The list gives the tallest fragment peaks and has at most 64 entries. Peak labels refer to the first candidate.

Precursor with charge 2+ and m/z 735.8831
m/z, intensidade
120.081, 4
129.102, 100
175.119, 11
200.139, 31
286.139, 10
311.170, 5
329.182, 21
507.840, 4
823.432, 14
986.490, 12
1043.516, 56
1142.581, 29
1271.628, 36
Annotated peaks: immonium F = 120.081, y1 = 175.119, b2 = 200.139, internal EVG = 286.139, b3-H2O = 311.170, b3 = 329.182, y7 = 823.432, y8 = 986.490, y9 = 1043.516, y10 = 1142.581, y11 = 1271.628
Putative IDs:
#1 AKEVGYTETIFGR 0.99
Modifications: none; Elemental formula: C66H103N17O21; Error: +0.1 ppm; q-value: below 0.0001; Order not fixed by the main ion series: A1-K2, T7-G12

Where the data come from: The specimen is from Microbacterium sp. Sample details: strain: HG3. Cleaved with trypsin. The mass spectrometer was Q Exactive HF.